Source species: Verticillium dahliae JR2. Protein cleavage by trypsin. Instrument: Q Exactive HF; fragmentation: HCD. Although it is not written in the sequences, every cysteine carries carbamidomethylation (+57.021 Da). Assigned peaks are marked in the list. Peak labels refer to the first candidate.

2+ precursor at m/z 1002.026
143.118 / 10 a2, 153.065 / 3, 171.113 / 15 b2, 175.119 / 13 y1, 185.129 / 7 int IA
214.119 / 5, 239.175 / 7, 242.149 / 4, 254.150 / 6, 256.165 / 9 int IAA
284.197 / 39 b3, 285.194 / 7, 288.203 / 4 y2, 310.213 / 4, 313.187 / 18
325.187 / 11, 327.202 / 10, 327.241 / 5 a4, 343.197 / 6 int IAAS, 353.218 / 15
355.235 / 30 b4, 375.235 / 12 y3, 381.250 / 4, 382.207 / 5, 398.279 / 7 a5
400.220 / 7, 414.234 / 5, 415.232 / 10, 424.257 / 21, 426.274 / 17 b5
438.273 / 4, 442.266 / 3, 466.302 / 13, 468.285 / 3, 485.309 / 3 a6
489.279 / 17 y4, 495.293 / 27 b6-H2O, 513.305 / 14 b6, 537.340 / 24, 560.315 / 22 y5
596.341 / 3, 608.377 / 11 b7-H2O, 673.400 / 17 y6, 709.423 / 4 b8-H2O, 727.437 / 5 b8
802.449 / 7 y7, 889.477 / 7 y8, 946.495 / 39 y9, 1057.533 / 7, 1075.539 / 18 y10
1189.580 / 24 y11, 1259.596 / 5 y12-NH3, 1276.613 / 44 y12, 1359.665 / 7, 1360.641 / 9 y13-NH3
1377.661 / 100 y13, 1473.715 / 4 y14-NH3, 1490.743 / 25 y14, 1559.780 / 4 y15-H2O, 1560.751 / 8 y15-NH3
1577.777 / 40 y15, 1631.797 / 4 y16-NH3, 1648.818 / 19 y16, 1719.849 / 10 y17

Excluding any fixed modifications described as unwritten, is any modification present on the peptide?
Negative.

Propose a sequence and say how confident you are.
AVIAASITSNEGSELANSIR 99%

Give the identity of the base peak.
m/z 1377.661 is y13: the last 13 residues (TSNEGSELANSIR), charge 1+.

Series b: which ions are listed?
b2, b3, b4, b5, b6 and b8.

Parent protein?
H/ACA ribonucleoprotein complex subunit 2 (BJF96_g2612, A0A2J8E0K2), residues 95 to 114.

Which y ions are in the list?
y1, y2, y3, y4, y5, y6, y7, y8, y9, y10, y11, y12, y13, y14, y15, y16 and y17.